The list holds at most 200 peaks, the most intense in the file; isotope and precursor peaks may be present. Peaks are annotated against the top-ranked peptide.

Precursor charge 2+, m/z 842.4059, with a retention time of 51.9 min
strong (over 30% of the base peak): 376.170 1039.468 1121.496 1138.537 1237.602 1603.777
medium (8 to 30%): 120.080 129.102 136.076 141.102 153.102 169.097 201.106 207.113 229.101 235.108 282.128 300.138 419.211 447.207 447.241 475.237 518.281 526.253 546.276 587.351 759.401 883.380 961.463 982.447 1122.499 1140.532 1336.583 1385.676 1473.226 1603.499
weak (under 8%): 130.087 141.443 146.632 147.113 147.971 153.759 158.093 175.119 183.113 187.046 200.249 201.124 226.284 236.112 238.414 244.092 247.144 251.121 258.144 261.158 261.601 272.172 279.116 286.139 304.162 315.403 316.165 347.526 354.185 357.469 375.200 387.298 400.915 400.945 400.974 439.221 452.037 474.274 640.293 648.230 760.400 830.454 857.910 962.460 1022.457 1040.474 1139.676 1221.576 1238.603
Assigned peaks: 1039.468 y9; 1138.537 y10; 1237.602 y11; 376.170 PMF internal; 141.102 a2; 419.211 a4; 169.097 b2; 475.237 PMFV internal; 229.101 PM internal; 136.076 immonium Y; 300.138 b3; 447.207 b4; 546.276 b5; 518.281 a5; 120.080 immonium F; 883.380 y7; 282.128 b3-H2O; 526.253 y4; 129.102 y1-H2O; 982.447 y8; 201.106 PM-CO internal; 640.293 y5; 147.113 y1; 244.092 NE internal; 130.087 y1-NH3; 251.121 MF-CO internal; 258.144 y2-H2O; 247.144 FV internal; 439.221 y3; 279.116 MF internal; 1040.474 y9 13C; 1238.603 y11 13C
Top candidate: APMFVVGVNENSYEK
Confidence: secure
Modified residues: none
Theoretical neutral mass: 1682.7974 Da
Error: -0.1 ppm
Backbone bonds with an ion: 11 of 14
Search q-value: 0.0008
Peptide ends: one end was not made by the enzyme
Order taken from the database: A1-P2, N9-E10, Y13-E14

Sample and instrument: The biological source of the sample is Schistosoma mansoni. enzyme=trypsin.